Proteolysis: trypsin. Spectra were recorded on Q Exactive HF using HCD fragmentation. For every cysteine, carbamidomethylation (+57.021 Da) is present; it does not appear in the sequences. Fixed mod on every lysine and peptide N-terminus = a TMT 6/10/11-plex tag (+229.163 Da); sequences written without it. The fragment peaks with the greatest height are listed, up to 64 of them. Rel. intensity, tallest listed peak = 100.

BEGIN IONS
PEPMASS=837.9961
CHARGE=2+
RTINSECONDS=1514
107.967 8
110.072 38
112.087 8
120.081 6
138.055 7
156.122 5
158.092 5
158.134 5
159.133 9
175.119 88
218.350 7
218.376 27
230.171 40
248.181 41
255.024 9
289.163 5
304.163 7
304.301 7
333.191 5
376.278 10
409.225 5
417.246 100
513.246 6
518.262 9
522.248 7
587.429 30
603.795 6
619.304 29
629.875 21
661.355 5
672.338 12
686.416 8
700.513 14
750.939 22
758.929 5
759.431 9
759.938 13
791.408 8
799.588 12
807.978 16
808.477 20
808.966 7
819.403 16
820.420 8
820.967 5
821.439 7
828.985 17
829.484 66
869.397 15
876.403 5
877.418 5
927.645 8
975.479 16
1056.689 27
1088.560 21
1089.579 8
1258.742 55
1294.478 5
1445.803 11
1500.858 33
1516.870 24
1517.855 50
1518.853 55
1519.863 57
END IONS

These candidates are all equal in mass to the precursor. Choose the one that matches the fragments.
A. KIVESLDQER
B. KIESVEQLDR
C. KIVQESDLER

It is C, KIVQESDLER.

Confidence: 99%
Fragment ions: 175.119 y1 +R | 304.163 y2 +E | 417.246 y3 +L | 619.304 y5 +SD | 876.403 y7 +QE | 975.479 y8 +V | 1088.560 y9 +I | 587.429 b1 +K | 700.513 b2 +I | 799.588 b3 +V | 927.645 b4 +Q | 1056.689 b5 +E | 1258.742 b7 +SD | 629.875 b7^2+ | 686.416 b8^2+ +L | 1500.858 b9 +E | 750.939 b9^2+ | 158.092 y1-NH3 | 828.985 prec-H2O^2+ | 829.484 prec-NH3^2+ | 112.087 imm. R-NH3 | 230.171 intact tag